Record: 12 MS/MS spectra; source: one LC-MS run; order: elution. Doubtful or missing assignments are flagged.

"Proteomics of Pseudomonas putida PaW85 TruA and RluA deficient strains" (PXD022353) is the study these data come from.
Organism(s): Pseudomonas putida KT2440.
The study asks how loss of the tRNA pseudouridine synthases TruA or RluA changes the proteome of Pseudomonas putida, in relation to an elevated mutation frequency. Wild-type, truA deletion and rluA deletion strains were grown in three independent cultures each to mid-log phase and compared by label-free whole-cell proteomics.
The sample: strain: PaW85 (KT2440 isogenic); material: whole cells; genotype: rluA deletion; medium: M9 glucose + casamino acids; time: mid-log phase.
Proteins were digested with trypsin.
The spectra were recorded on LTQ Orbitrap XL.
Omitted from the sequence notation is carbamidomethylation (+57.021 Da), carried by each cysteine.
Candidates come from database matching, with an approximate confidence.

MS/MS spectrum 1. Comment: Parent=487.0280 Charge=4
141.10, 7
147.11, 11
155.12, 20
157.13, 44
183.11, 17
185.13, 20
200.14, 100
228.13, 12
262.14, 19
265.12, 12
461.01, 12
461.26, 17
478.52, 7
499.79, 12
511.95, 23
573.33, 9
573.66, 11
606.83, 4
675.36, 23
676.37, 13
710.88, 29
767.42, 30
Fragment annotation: 147.11 y1; 262.14 y2; 499.79 y9^2+; 606.83 y11^2+; 675.36 y12^2+; 710.88 y13^2+; 767.42 y14^2+; 511.95 y14^3+; 573.33 y16^3+; 228.13 b2; 200.14 a2; 157.13 int IA-CO; 185.13 int IA; 573.66 y16^3+ 13C
Proposed peptide: NIAIIAHVDHGKTTLVDK (secure, 99%)

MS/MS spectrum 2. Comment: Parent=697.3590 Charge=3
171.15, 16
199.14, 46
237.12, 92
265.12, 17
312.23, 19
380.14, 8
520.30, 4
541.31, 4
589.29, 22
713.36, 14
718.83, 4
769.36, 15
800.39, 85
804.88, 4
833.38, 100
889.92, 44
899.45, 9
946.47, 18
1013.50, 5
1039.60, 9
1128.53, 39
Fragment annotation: 589.29 y11^2+; 718.83 y14^2+; 769.36 y15^2+; 804.88 y16^2+; 833.38 y17^2+; 889.92 y18^2+; 946.47 y19^2+; 199.14 b2; 312.23 b3; 171.15 a2
Proposed peptide: VVIIGATSGDTGSAAIEGCRR (probable, 90%)

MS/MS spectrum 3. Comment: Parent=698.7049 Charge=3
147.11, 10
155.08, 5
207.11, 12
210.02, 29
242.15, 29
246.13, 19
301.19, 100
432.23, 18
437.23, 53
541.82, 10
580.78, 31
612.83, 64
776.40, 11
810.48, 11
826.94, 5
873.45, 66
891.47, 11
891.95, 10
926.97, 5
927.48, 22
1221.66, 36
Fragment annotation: 147.11 y1; 301.19 y3; 432.23 y4; 776.40 y8; 873.45 y9; 437.23 y9^2+; 826.94 y16^2+; 891.47 y17^2+; 926.97 y18^2+; 242.15 b3; 810.48 b8; 1221.66 b12; 155.08 int PG
Proposed peptide: AGLAEVRLPANEPGSSIMPGK (favoured, 80%); else AGIAEVRLPANEPGSSIMPGK (outside chance, 10%)
Mass alone cannot separate the I and L versions.

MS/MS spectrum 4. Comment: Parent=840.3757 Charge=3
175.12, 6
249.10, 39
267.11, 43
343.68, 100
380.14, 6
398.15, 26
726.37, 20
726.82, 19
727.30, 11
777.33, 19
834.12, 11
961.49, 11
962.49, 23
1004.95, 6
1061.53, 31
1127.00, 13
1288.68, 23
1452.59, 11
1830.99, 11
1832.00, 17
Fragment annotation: 175.12 y1; 1452.59 y12; 726.82 y12^2+; 777.33 y13^2+; 1004.95 y17^2+; 1127.00 y19^2+; 267.11 b2; 398.15 b3; 249.10 b2-H2O; 380.14 b3-H2O
Proposed peptide: EHMINLLDTPGHEDFSEDTYR (probable, 90%)

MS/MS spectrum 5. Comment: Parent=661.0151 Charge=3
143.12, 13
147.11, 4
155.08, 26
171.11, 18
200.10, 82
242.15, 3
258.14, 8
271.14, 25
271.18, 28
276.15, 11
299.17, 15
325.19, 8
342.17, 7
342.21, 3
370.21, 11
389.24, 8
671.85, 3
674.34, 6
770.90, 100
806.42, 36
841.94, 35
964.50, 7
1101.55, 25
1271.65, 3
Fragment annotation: 147.11 y1; 276.15 y2; 389.24 y3; 964.50 y8; 1101.55 y9; 1271.65 y11; 671.85 y12^2+; 770.90 y14^2+; 806.42 y15^2+; 841.94 y16^2+; 200.10 b3; 299.17 b4; 370.21 b5; 258.14 y2-H2O; 271.18 a4; 342.21 a5; 143.12 int AV-CO; 171.11 int AV; 242.15 int AVA
Proposed peptide: AGAVAAPTAGLHFDEALLEK (secure, 99%)

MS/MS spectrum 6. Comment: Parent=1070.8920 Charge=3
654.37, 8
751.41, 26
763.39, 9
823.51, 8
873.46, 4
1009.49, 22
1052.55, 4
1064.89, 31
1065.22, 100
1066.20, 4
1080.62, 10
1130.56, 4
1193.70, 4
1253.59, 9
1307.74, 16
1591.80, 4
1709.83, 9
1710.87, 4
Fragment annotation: 823.51 y7; 1080.62 y9; 1193.70 y10; 1307.74 y11; 654.37 y11^2+; 751.41 y13^2+; 1709.83 b16; 1009.49 b19^2+; 1064.89 prec-H2O^3+; 1065.22 prec-NH3^3+
Proposed peptide: VRLTNGFEVSSYIGGEGHNLQEHSVVLIR (uncertain, 60%); else something else (uncertain, 40%)

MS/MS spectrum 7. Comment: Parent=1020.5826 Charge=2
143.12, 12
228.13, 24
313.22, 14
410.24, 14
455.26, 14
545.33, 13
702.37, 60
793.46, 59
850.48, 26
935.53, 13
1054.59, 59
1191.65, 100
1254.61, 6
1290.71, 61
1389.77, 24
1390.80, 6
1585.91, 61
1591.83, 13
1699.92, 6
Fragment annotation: 545.33 y5; 1054.59 y11; 1191.65 y12; 1290.71 y13; 1389.77 y14; 1585.91 y16; 793.46 y16^2+; 1699.92 y17; 850.48 y17^2+; 935.53 y19^2+; 228.13 b3; 455.26 b5; 143.12 a2; 410.24 int NPVV
Proposed peptide: AVGINPVVVHGGGPQIGDLLK (probable, 90%)

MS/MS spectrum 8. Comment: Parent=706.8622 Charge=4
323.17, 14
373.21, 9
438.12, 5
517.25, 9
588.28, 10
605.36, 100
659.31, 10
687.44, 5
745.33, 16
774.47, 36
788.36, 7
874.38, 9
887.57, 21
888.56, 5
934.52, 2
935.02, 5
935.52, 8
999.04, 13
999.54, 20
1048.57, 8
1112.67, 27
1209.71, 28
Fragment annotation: 687.44 y6; 774.47 y7; 887.57 y8; 1112.67 y10; 1209.71 y11; 605.36 y11^2+; 934.52 y18^2+; 999.04 y19^2+; 1048.57 y20^2+; 323.17 int PPQ; 935.02 y18^2+ 13C; 935.52 y18^2+ 13C2; 999.54 y19^2+ 13C
Proposed peptide: ANNGDAWVEAAGKEMAPPQISAEVLKK (probable, 90%)

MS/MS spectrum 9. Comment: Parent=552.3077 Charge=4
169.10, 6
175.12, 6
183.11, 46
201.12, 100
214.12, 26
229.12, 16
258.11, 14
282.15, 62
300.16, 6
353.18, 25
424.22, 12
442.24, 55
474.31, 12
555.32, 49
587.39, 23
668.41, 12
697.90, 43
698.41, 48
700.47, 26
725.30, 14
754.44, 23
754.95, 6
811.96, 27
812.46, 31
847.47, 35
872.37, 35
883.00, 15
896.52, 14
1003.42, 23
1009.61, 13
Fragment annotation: 555.32 y5; 668.41 y6; 896.52 y8; 1009.61 y9; 697.90 y13^2+; 754.44 y14^2+; 811.96 y15^2+; 847.47 y16^2+; 229.12 b2; 300.16 b3; 442.24 b5; 883.00 b18^2+; 282.15 b3-H2O; 353.18 b4-H2O; 424.22 b5-H2O; 201.12 a2; 214.12 int AAA; 258.11 int AAD; 812.46 y15^2+ 13C
Proposed peptide: EVAAAAADLAEGKIDILIGTHK (secure, 99%)

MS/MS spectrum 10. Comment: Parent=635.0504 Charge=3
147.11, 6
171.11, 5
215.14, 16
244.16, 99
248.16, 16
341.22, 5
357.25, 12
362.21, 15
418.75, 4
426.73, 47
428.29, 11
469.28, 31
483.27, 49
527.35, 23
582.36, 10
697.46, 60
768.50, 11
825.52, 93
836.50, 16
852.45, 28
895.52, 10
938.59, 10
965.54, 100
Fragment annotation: 147.11 y1; 244.16 y2; 357.25 y3; 428.29 y4; 527.35 y5; 697.46 y7; 768.50 y8; 825.52 y9; 938.59 y10; 895.52 y17^2+; 836.50 b7; 418.75 b7^2+; 965.54 b8; 483.27 b8^2+; 171.11 int LG; 341.22 int AGLV
Proposed peptide: LPLRINEELGAGLVALPK (secure, 99%)

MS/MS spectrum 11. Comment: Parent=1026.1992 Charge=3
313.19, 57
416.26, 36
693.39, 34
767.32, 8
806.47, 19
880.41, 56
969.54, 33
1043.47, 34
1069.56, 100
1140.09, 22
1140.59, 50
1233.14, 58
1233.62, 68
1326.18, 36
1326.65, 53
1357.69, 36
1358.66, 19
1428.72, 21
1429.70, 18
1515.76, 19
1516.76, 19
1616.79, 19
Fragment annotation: 416.26 y4; 1069.56 y10; 1140.09 y22^2+; 1233.14 y23^2+; 1326.18 y24^2+; 313.19 b3; 1140.59 y22^2+ 13C
Proposed peptide: LAQLWWSHIAEVASGEKTPQEALDGLAR (uncertain, 60%); else something else (uncertain, 40%)
Further peaks fit a co-eluting peptide: HLTDADNIYCAGGATSACDLYIYLIER/3 at m/z 1025.81, with 693.39 y5; 806.47 y6; 880.41 b8; 969.54 y7; 1428.72 y11; 1616.79 y13

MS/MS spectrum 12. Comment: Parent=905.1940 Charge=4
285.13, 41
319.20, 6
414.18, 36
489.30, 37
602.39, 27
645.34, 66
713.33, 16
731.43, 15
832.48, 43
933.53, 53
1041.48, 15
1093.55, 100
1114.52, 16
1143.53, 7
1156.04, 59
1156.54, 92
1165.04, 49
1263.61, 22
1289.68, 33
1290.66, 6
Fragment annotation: 319.20 y3; 489.30 y5; 602.39 y6; 731.43 y7; 832.48 y8; 933.53 y9; 1093.55 y10; 1289.68 y12; 645.34 y12^2+; 285.13 b2; 414.18 b3; 713.33 b5; 1114.52 b19^2+; 1165.04 b20^2+; 1156.04 b20-H2O^2+; 1156.54 b20-NH3^2+
Proposed peptide: FHEWLGNSWGVLFSHPADFTPVCTTELGLTAK (probable, 90%)